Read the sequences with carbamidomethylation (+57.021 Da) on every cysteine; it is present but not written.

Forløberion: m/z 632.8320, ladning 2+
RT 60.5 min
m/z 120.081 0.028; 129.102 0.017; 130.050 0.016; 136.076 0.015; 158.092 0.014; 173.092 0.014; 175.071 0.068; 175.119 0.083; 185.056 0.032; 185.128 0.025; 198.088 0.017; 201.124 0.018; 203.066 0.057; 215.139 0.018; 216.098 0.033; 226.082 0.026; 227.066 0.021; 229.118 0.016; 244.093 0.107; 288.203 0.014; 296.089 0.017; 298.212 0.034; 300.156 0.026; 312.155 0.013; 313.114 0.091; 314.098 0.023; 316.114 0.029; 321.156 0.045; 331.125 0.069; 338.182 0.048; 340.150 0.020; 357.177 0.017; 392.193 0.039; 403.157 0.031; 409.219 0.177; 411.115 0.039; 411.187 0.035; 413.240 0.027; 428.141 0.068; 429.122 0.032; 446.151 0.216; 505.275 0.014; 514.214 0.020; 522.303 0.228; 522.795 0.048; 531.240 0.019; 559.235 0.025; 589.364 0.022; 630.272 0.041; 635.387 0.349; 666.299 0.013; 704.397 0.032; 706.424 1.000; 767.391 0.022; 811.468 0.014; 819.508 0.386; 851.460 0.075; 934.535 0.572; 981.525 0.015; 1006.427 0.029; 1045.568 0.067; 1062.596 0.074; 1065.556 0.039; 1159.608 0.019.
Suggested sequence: DSQDIALIAYR (high, 99%)
Mods: none
Chemical formula: C55H89N15O19
Monoisotopic mass: 1263.6459 Da
Share of listed intensity explained: 87%
Cleavages seen: 9 of 10
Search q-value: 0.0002
Precursor neutral mass: 1263.649 Da
Peptide ends: one end was not made by the enzyme
Residues whose order the peaks leave open: D1-S2
Fragment ions: imm Y (136.076); y1-NH3 (158.092); a2 (175.071); y1 (175.119); b2-H2O (185.056); internal-IA (185.128); internal-SQ-H2O (198.088); internal-DI-CO (201.124); b2 (203.066); internal-SQ (216.098); internal-DI (229.118); internal-QD (244.093); internal-IAL (298.212); internal-DIA (300.156); b3-H2O (313.114); b3-NH3 (314.098); y2-NH3 (321.156); b3 (331.125); y2 (338.182); internal-QDI (357.177); y3-NH3 (392.193); y3 (409.219); internal-DIAL (413.240); b4-H2O (428.141); b4-NH3 (429.122); b4 (446.151); y4-NH3 (505.275); y4 (522.303); y9-H2O++ (522.795); a5 (531.240); b5 (559.235); b6 (630.272); y5 (635.387); y6 (706.424); y7 (819.508); y8 (934.535); y9-NH3 (1045.568); y9 (1062.596)

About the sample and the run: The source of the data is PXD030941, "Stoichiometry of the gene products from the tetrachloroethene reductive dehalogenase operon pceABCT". Proteolysis: trypsin. The measurements were made on Orbitrap Exploris 480.